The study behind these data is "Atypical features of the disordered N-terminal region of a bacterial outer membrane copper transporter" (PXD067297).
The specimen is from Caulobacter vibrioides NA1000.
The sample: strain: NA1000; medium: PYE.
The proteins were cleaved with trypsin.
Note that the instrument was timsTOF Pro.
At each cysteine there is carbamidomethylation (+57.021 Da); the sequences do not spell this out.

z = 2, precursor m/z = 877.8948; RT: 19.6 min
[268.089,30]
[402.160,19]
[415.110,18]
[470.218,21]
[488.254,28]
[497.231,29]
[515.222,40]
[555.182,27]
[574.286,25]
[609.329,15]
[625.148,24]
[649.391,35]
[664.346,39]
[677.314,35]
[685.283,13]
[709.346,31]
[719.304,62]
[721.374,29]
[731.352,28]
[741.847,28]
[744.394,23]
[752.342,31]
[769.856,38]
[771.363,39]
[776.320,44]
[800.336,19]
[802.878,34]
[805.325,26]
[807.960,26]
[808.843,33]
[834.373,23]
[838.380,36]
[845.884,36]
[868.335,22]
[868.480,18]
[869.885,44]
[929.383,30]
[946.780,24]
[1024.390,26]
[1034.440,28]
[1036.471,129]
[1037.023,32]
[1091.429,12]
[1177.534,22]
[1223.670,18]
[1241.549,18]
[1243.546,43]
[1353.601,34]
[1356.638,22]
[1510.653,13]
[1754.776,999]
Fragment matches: 664.346: y6+, 721.374: y7+ +G, 1036.471: y11+, 1353.601: y14+ +LGM[Oxidation], 677.314: y14++, 769.856: y17++ +GGA, 834.373: y18++ +E, 402.160: b5+, 719.304: b8+ +LGM[Oxidation], 776.320: b9+ +G, 1034.440: b12+ +GNS, 1091.429: b13+ +G, 744.394: y8-CH4SO+, 497.231: b6-H2O+, 929.383: b11-H2O+, 1243.546: b15-H2O+, 1754.776: prec+
Candidate: SEGGALGM[Oxidation]GGNSGGLM[Oxidation]TAR
Chance of being right: 90%
Molecular formula: C67H115N23O28S2; Theoretical neutral mass: 1753.7723 Da; Intensity explained: 64%; Cleavages seen: 7 of 18; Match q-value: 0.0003; From protein: Protein-export membrane protein SecG (CCNA_01790, A0A0H3C945); Position in protein: 26-44; Protein's organism: Caulobacter vibrioides; Observed mass: 1753.775 Da; Stretches of unproven order: G3-A5, L6-M8, G10-S12, G14-R19